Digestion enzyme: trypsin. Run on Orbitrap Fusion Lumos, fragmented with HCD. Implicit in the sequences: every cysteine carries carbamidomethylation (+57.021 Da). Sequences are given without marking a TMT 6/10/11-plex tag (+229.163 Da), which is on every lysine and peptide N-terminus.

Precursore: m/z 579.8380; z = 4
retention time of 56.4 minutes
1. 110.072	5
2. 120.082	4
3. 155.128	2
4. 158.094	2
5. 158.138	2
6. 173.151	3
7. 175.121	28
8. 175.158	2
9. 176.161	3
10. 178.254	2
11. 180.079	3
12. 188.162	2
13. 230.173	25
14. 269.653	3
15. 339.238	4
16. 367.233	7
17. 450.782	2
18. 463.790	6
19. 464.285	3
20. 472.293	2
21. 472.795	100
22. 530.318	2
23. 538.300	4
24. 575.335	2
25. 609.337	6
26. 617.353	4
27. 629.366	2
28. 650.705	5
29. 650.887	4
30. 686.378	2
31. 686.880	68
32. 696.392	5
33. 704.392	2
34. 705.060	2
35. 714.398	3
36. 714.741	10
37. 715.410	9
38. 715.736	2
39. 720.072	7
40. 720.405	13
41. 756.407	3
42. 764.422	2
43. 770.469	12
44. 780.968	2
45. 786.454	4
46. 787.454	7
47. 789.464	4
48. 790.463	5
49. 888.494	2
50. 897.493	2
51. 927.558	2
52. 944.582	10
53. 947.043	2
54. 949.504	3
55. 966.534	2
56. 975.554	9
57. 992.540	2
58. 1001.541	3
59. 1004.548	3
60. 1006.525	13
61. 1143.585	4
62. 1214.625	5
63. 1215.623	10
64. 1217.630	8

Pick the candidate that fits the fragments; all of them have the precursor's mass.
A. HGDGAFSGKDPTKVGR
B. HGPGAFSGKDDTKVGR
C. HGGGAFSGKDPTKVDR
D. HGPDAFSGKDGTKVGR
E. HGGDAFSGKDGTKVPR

Answer C: HGGGAFSGKDPTKVDR.

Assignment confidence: very high, 99%
Assignments:
110.072 imm. H
120.082 imm. F
158.094 y1-NH3
175.121 y1
230.173 cleaved tag
269.653 b4(2+)
339.238 a1
367.233 b1
463.790 y6-H2O(2+)
464.285 y6-NH3(2+)
472.795 y6(2+)
530.318 int GKD
538.300 b4
575.335 p-H2O(4+)
609.337 b5
617.353 int SGKD
629.366 b9(2+)
650.705 y15(3+)
686.880 b10(2+)
714.741 b15(3+)
756.407 b6
770.469 int PTKVD
780.968 y10(2+)
927.558 y6-NH3
944.582 y6
947.043 y14(2+)
975.554 y15(2+)